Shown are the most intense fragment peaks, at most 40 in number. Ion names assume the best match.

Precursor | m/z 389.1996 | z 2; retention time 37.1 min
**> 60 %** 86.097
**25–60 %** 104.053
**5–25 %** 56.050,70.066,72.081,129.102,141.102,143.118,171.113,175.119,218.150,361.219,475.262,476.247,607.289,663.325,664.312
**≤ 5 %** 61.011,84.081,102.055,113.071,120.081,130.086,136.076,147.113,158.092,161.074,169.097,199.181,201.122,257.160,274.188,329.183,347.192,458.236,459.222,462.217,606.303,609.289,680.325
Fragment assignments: 175.119 = y1 +R | 274.188 = y2 +V | 361.219 = y3 +S | 476.247 = y4 +N(deam) | 607.289 = y5 +M | 664.312 = y6 +G | 171.113 = b2 +LG | 158.092 = y1-NH3 | 257.160 = y2-NH3 | 458.236 = y4-H2O | 459.222 = y4-NH3 | 143.118 = a2 | 72.081 = imm V | 86.097 = imm L/I | 104.053 = imm M
Top candidate: LGMN(deam)SVR (0.99)
PTMs: deamidation on N4
Chemical formula: C31H56N10O11S
Share of listed intensity explained: 68%
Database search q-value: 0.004
Source protein: TonB-dependent receptor, plug (PBR_0363, D8DY14)
Taxon: Segatella baroniae
Order not fixed by the main ion series: none

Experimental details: The sample analysed here came from Segatella baroniae B14. Sample conditions: strain: B14; material: cells; medium: M2-B. Digested with trypsin. Instrument: Q Exactive HF, HCD.